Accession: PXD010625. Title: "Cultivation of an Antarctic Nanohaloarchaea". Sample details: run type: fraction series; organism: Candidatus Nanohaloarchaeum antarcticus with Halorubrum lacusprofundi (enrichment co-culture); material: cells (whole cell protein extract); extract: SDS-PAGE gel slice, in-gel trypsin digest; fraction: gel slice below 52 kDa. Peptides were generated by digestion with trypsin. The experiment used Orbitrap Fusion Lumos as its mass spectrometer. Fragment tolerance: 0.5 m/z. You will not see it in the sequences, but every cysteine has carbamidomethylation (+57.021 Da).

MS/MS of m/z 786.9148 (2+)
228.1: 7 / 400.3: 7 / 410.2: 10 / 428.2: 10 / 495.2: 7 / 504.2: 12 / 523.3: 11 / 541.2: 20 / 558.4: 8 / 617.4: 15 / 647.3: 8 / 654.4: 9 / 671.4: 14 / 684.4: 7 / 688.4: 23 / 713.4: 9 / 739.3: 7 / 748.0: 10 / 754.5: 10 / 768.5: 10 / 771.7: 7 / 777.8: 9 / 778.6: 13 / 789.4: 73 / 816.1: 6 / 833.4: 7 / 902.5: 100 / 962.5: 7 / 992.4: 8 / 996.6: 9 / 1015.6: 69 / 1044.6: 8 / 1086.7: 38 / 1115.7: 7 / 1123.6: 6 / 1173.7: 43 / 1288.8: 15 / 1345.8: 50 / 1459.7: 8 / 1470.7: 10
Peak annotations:
y(4): 504.2
y(5): 617.4
y(6): 688.4
y(7): 789.4
y(8): 902.5
y(9): 1015.6
y(10): 1086.7
y(11): 1173.7
y(12): 1288.8
y(13): 1345.8
y(14): 1459.7
b(2): 228.1
b(4): 400.3
b(6): 558.4
b(7): 671.4
b(6)-NH3: 541.2
b(7)-NH3: 654.4
p-H2O^2+: 777.8
Possible sequences:
1. LNGDSAIITALEAER (0.99)
Molecular formula: C66H113N19O25 | Monoisotopic mass: 1571.8155 Da | Precursor error: -0.3 ppm | Intensity explained: 73% | Cleavages seen: 11 of 14 | Residues the ladder does not order: E12-R15